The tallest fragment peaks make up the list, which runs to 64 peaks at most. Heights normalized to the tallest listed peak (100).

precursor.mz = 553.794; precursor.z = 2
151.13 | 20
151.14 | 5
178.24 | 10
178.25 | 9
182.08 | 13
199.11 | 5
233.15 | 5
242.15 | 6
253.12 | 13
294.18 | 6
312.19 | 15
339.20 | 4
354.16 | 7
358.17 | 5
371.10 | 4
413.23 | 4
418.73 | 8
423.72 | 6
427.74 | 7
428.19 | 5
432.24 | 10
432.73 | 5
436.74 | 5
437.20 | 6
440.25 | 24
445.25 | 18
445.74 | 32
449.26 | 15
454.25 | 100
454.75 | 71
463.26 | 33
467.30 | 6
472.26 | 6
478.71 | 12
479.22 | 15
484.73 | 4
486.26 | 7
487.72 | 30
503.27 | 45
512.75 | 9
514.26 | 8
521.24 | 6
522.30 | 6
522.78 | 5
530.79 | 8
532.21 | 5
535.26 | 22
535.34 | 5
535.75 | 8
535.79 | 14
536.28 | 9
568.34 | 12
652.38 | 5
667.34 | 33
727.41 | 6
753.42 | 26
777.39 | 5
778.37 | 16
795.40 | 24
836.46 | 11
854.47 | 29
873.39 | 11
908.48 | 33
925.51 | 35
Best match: TPLQKGQTAY (0.99)
Mods: none; Theoretical neutral mass: 1105.5768 Da; Share of listed intensity explained: 66%; Measured neutral mass: 1105.573 Da; Order not fixed by the main ion series: G6-Q7
Peaks accounted for:
182.08,y_1
199.11,b_2
242.15,internal LQ
253.12,y_2
294.18,b_3-H2O
312.19,b_3
339.20,internal PLQ
354.16,y_3
358.17,internal GQTA
418.73,b_8-H2O 2+
427.74,b_8 2+
440.25,b_4
445.74,y_8-H2O 2+
454.25,b_9-H2O 2+
454.75,y_8 2+
463.26,b_9 2+
467.30,internal PLQK
503.27,y_9 2+
521.24,y_5-H2O
568.34,b_5
652.38,internal PLQKGQ
667.34,y_6
753.42,b_7
777.39,y_7-H2O
778.37,y_7-NH3
795.40,y_7
836.46,b_8-H2O
854.47,b_8
908.48,y_8
925.51,b_9

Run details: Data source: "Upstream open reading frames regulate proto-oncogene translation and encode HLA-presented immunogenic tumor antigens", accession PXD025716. Taxon: Homo sapiens. Recorded for this sample: material: CD34-enriched hematopoietic progenitor cells from mobilized blood; clinical group: benign (no hematological malignancy); extract: HLA class I peptides (W6/32 immunoaffinity); method: nano-LC-MS/MS, Orbitrap Fusion Lumos, CID, positive. Digestion enzyme: none used. Dissociation method: CID.